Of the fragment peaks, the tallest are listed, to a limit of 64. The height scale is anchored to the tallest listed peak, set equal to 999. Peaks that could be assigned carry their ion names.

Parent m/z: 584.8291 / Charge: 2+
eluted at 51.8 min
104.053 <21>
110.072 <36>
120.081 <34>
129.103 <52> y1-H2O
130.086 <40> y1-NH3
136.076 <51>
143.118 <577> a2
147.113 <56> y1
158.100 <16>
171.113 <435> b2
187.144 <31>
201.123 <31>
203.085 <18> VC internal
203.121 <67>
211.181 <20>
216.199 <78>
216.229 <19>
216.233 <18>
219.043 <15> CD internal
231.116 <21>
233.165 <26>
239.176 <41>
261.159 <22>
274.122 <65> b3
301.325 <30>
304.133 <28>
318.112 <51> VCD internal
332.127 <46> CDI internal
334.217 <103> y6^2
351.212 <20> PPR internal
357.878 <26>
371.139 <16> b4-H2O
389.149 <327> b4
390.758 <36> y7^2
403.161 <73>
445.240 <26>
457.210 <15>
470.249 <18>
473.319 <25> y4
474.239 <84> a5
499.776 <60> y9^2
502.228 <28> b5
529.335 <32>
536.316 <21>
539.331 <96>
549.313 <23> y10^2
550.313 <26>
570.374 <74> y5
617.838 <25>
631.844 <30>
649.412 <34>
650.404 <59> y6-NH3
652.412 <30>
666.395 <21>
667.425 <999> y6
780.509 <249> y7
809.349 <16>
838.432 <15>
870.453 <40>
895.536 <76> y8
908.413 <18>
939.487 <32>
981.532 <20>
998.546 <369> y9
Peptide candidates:
#1 AVCDIPPRGLK, probability 99%
PTMs: none | Chemical formula: C51H89N15O14S | Matched intensity: 76% | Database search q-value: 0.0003 | Neutral mass: 1167.644 Da | Order not fixed by the main ion series: R8-L10

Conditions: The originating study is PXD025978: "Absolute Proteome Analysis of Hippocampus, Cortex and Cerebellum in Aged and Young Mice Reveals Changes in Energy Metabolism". Organism(s): Mus musculus. The sample: strain: C57BL/10J; extract: SDS lysate, MED FASP LysC and trypsin digest. Protease used: trypsin. These are HCD spectra acquired on Q Exactive HF.